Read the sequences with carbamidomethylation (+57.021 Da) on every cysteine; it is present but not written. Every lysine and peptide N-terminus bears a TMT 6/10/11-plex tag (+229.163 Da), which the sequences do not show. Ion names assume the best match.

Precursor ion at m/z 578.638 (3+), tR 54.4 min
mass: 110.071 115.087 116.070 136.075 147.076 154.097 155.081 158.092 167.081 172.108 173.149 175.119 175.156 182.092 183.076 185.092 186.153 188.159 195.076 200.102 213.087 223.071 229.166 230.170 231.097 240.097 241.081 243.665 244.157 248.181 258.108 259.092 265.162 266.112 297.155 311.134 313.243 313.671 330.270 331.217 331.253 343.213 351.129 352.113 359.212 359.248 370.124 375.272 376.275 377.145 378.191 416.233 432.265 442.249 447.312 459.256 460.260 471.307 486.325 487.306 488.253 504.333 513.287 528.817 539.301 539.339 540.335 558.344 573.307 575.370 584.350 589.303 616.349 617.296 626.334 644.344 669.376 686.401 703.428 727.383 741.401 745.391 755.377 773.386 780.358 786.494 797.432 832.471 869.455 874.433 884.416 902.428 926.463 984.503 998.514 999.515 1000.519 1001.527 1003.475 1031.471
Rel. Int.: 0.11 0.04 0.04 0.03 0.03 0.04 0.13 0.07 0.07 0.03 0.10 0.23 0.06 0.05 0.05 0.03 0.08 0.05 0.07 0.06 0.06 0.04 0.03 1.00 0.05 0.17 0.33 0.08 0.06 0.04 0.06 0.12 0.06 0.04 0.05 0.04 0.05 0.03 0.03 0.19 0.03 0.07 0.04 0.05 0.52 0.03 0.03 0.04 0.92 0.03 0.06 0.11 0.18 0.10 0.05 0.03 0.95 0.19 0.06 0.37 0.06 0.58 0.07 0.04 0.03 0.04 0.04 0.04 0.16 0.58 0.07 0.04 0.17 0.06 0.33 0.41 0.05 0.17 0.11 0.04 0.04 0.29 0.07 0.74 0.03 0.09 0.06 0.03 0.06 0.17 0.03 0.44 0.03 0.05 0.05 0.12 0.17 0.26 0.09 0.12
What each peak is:
376.275 y1 +K
504.333 y2 +Q
575.370 y3 +A
703.428 y4 +Q
832.471 y5 +E
589.303 y8^2 +SEE
359.212 b1 +E
460.260 b2 +T
644.344 b4 +PS
773.386 b5 +E
902.428 b6 +E
1031.471 b7 +E
359.248 y1-17
486.325 y2-18
487.306 y2-17
244.157 y2-17^2
558.344 y3-17
686.401 y4-17
442.249 b2-18
539.301 b3-18
626.334 b4-18
755.377 b5-18
884.416 b6-18
331.217 a1
432.265 a2
616.349 a4
745.391 a5
874.433 a6
1003.475 a7
167.081 PS-18 internal
172.108 QA-28 internal
185.092 PS internal
200.102 QA internal
231.097 EE-28 internal
240.097 EQ-18 internal
241.081 EE-18 internal
258.108 EQ internal
259.092 EE internal
230.170 cleaved tag
Top hit: ETPSEEEQAQK
Probability correct: 99%
Modified residues: only the fixed ones; Theoretical neutral mass: 1732.8885 Da; Cleavages seen: 10 of 10; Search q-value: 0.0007

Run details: Biological source: Homo sapiens. Recorded for this sample: strain: HuCCT1; material: biliary tract cancer cells; extract: whole proteome. Proteins were proteolysed with trypsin. Mass spectrometer used: Q Exactive.